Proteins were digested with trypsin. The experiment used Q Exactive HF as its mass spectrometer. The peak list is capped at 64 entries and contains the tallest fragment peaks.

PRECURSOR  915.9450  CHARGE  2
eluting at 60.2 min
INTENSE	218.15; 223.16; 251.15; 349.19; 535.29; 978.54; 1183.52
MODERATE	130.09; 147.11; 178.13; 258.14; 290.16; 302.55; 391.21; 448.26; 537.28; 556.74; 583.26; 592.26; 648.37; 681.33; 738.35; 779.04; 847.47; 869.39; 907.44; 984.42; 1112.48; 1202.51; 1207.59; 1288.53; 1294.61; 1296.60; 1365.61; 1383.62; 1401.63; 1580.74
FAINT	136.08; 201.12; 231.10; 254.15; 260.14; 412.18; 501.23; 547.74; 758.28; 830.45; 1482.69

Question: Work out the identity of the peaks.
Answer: 147.11 = y1, 218.15 = y2, 349.19 = y3, 448.26 = y4, 535.29 = y5, 648.37 = y6, 847.47 = y8, 1207.59 = y12, 1294.61 = y13, 1580.74 = y16, 251.15 = b2, 537.28 = b5, 681.33 = b7, 738.35 = b8, 869.39 = b9, 984.42 = b10, 1112.48 = b11, 556.74 = b11²⁺, 1183.52 = b12, 592.26 = b12²⁺, 1296.60 = b13, 1383.62 = b14, 1482.69 = b15, 130.09 = y1-NH3, 201.12 = y2-NH3, 830.45 = y8-NH3, 290.16 = b3-H2O, 391.21 = b4-H2O, 547.74 = b11-H2O²⁺, 583.26 = b12-H2O²⁺, 1365.61 = b14-H2O, 223.16 = a2, 907.44 = precursor-NH3²⁺

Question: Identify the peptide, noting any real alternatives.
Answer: HIGTQSGGMDQAISVMAK
Probability: 99%